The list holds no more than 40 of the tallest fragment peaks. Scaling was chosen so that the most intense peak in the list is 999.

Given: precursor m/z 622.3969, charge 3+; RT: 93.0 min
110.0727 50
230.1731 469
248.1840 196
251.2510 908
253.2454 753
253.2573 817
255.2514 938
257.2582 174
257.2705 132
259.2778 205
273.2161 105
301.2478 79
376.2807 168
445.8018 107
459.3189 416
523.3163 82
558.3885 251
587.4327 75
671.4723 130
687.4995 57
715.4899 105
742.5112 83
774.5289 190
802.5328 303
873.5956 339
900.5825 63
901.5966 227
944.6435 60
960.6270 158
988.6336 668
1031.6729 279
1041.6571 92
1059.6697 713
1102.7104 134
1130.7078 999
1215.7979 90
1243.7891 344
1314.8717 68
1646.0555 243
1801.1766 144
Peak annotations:
376.2807,y1 +K[TMT6plex]
523.3163,y2 +M[Oxidation]
587.4327,b1 +[TMT6plex]-K[TMT6plex]
715.4899,b2 +Q
802.5328,b3 +S
901.5966,b4 +V
988.6336,b5 +S
1059.6697,b6 +A
1130.7078,b7 +A
1243.7891,b8 +L
459.3189,y2-64
558.3885,y3-64
671.4723,y4-64
742.5112,y5-64
900.5825,y7-64
1041.6571,b6-18
687.4995,a2
774.5289,a3
1031.6729,a6
1102.7104,a7
1215.7979,a8
230.1731,whole tag
Best match: [TMT6plex]-K[TMT6plex]QSVSAALVM[Oxidation]K[TMT6plex], probability 90%
Formula: C74[13C]12H152N17[15N]3O22S
Monoisotopic mass: 1864.1424 Da
Matched intensity: 52%
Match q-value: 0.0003
Observed mass: 1864.169 Da
Order not shown by the fragments: none

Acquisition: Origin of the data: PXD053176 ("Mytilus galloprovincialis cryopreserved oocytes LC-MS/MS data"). Sample species: Mytilus galloprovincialis. Sample conditions: material: oocytes; multiplexed conditions: seawater control, DMSO 1.5 M, ethylene glycol 1.5 M, each cryoprotectant with flash freezing or monitored slow freezing; fraction: 8. Digestion: trypsin. Spectra from LTQ Orbitrap Elite.